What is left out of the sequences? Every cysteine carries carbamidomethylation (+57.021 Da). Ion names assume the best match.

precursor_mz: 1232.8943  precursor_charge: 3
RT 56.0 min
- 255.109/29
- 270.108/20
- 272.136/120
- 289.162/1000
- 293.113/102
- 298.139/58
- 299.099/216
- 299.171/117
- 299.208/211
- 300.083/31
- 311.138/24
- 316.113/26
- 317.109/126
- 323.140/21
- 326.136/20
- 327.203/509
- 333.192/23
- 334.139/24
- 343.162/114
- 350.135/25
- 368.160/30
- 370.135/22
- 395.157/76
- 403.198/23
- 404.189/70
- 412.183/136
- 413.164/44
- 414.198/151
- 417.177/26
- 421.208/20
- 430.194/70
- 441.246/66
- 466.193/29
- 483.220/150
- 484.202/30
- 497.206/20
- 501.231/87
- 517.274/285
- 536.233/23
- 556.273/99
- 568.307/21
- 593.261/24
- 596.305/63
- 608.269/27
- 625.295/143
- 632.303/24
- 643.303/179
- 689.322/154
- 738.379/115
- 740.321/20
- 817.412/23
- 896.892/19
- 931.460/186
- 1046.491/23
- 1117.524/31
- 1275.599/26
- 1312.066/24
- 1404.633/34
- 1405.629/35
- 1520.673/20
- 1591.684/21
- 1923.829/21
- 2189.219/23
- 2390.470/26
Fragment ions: [(272.136, "y2-NH3"), (289.162, "y2"), (293.113, "int. YE"), (299.099, "int. NDS-H2O"), (299.171, "int. AIN"), (299.208, "a3"), (311.138, "int. FY"), (316.113, "int. EGE"), (317.109, "int. NDS"), (327.203, "b3"), (334.139, "int. GEF"), (343.162, "int. IND"), (350.135, "int. YEG"), (368.160, "int. GFY"), (404.189, "y3"), (414.198, "int. AIND"), (421.208, "int. SLYG"), (430.194, "int. INDS"), (441.246, "b4"), (497.206, "int. GFYE"), (517.274, "y4"), (556.273, "b5"), (625.295, "b6-H2O"), (632.303, "y5"), (643.303, "b6"), (689.322, "y6"), (738.379, "b7-H2O"), (817.412, "y7"), (931.460, "y8"), (1046.491, "y9"), (1117.524, "y10"), (1275.599, "y12"), (1404.633, "y13"), (1405.629, "y13 isotope")]
Interpretation: (+43.01)-VAINDSLYGVGFYEGEFTTADEGTADNKGDLDNR [uncertain, 40%]; alternatively something else [uncertain, 60%]

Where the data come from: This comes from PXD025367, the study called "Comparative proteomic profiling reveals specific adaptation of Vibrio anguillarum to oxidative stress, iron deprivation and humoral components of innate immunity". Taxon: Vibrio anguillarum. Digestion: trypsin. Which instrument and fragmentation? Q Exactive and HCD.